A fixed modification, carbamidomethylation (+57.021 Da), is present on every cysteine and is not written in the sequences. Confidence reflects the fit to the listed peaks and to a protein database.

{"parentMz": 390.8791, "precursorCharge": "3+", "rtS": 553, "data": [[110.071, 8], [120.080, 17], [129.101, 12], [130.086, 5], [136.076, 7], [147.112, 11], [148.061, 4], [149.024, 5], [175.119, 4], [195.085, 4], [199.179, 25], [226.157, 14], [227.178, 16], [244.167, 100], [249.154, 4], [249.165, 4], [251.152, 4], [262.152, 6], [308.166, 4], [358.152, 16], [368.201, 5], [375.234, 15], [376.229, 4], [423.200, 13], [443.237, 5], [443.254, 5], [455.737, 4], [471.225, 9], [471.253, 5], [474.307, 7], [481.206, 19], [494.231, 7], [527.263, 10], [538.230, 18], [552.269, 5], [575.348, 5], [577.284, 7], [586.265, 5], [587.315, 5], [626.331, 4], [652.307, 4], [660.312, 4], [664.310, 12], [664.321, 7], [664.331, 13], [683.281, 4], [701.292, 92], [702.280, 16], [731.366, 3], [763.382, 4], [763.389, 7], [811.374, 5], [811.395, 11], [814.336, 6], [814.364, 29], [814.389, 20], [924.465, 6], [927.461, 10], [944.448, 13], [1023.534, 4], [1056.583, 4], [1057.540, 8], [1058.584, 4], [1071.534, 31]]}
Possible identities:
1. ILYGHLDDPK (almost certain)
Precursor error: +6.3 ppm
Intensity explained: 38%
Bond coverage: 5 of 9
Precursor neutral mass: 1169.615 Da
Residues whose order the peaks leave open: Y3-H5, L6-D8
Fragment assignments: 147.11 (y1), 244.17 (y2), 587.32 (y5), 944.45 (y8), 1057.54 (y9), 227.18 (b2), 927.46 (b8), 129.10 (y1-H2O), 130.09 (y1-NH3), 226.16 (y2-H2O), 763.38 (y7-H2O), 199.18 (a2), 358.15 (internal YGH), 423.20 (internal GHLD), 481.21 (internal HLDD), 110.07 (imm(H)), 136.08 (imm(Y))

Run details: The specimen is from Strongyloides stercoralis. The sample: material: infective third-stage larvae (iL3); time: 3 days agar plate culture; extract: RapiGest SF in TEAB lysate, tryptic digest. Digestion enzyme: trypsin. Instrument for these spectra: TripleTOF 5600.